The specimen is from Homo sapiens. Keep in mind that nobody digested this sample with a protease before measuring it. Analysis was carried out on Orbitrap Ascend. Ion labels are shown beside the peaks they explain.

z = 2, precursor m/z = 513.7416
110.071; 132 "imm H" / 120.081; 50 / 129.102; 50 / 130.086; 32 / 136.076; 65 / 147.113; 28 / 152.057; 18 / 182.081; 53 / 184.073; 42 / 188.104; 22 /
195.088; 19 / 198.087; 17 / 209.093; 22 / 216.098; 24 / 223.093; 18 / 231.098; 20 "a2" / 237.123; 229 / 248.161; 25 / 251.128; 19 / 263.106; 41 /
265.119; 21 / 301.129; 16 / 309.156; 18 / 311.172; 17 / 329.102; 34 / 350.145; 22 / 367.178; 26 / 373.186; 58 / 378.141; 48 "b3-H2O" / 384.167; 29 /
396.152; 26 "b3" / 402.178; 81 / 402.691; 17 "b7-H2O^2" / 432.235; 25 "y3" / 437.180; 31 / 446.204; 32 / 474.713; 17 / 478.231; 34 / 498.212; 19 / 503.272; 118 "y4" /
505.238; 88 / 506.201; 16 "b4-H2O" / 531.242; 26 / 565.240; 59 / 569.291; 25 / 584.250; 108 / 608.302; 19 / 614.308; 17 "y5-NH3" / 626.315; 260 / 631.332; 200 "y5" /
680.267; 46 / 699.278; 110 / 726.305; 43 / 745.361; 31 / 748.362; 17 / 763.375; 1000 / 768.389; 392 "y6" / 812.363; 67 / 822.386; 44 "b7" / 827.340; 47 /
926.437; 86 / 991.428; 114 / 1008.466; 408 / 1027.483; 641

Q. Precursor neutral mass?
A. 1025.469 Da, where the mass equals 2 times (m/z − 1.00728).

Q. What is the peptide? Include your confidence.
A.
* EEHQARAW (confidence 0.99)
Another precursor seems to contribute: TYHGSFSTK, 2+, precursor 514.25. Ions: y1 147.11, y2 248.16, b2 265.12, b3 402.18, y5 569.29, y6 626.32, y7 763.38, y8 926.44